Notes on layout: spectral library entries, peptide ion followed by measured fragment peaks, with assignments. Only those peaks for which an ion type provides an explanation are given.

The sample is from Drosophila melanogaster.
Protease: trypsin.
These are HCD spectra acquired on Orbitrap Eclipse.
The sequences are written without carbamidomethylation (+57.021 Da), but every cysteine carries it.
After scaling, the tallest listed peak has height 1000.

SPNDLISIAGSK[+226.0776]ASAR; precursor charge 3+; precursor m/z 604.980
173.129/157 = int IS-28; 175.119/231 = y1; 201.124/116 = int IS
246.156/126 = y2; 327.131/164 = int PND; 333.189/443 = y3
379.704/132 = y5(2+); 404.226/784 = y4; 414.163/176 = b4
440.214/118 = int PNDL; 442.724/150 = y7-18(2+); 451.730/117 = y7(2+)
487.249/151 = y8(2+); 527.247/284 = b5; 640.331/201 = b6
709.352/447 = b7-18; 727.363/220 = b7; 758.398/283 = y5
845.430/218 = y6; 884.442/120 = y7-18; 902.451/1000 = y7
973.488/574 = y8
Reliability: 90%